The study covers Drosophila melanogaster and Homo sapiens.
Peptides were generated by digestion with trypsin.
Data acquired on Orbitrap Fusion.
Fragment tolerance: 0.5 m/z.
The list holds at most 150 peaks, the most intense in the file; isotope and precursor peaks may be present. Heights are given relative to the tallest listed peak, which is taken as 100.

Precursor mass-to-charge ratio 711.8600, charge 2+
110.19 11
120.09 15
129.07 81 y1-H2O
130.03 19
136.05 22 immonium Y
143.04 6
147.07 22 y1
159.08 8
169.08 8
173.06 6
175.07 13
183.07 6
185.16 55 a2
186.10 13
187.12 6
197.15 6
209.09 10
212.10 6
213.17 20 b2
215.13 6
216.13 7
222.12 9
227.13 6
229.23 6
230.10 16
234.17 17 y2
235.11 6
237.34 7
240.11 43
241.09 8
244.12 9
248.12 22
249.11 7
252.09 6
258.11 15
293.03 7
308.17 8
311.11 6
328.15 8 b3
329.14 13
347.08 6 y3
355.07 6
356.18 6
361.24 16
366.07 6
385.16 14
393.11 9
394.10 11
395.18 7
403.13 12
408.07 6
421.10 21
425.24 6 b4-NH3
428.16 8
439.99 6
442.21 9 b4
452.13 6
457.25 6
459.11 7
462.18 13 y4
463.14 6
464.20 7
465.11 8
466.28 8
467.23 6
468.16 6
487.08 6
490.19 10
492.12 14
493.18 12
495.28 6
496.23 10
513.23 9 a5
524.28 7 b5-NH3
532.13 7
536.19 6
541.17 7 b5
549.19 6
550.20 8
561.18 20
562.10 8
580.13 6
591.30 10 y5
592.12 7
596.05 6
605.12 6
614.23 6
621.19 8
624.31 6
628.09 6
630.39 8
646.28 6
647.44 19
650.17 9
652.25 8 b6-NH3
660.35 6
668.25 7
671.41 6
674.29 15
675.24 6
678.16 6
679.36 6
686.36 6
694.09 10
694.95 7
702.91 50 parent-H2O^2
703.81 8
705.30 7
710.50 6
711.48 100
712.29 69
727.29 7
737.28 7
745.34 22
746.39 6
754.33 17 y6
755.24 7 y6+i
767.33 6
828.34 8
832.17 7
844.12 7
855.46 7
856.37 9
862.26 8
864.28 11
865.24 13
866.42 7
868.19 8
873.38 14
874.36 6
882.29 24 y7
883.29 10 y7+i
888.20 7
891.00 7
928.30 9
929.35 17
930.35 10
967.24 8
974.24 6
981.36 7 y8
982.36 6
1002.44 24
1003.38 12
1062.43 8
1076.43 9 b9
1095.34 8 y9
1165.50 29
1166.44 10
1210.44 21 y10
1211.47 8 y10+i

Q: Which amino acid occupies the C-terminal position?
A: Lysine (K).

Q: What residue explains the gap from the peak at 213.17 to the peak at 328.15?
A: Difference 114.98, in line with aspartate (D) (residue mass 115.03).

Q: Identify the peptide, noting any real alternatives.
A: IVDNVQYEDISK
Reliability: high, 99%
Other candidates: nothing close